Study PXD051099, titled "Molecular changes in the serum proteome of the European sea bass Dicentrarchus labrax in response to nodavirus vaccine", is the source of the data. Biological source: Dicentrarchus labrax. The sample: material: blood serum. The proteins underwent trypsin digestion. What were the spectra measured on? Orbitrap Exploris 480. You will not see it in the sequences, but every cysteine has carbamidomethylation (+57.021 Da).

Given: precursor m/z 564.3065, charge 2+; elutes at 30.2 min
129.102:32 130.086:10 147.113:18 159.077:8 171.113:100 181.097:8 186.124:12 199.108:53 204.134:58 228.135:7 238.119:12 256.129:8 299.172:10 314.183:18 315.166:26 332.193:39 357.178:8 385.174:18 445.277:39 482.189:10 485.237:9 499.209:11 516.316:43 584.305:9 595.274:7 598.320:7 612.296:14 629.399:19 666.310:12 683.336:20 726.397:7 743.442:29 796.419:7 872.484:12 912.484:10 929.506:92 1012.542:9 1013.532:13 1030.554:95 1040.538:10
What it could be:
1. PTGENLALQGK, probability 99%
Monoisotopic mass: 1126.5982 Da
Intensity explained: 95%
Bond coverage: 10 of 10
Termini: one end was not made by the enzyme
Explained peaks:
171.113 a2
1030.554 y10
929.506 y9
204.134 y2
199.108 b2
516.316 y5
332.193 y3
445.277 y4
129.102 y1-H2O
743.442 y7
315.166 y3-NH3
683.336 b7
629.399 y6
147.113 y1
385.174 b4
314.183 y3-H2O
612.296 b6
1013.532 y10-NH3
238.119 b3-H2O
872.484 y8
186.124 y2-H2O
666.310 b7-NH3
482.189 b5-NH3
299.172 internal-NLA
130.086 y1-NH3
912.484 y9-NH3
584.305 a6
1012.542 y10-H2O
357.178 a4
181.097 b2-H2O
256.129 b3
159.077 internal-TG
796.419 b8
595.274 b6-NH3
228.135 a3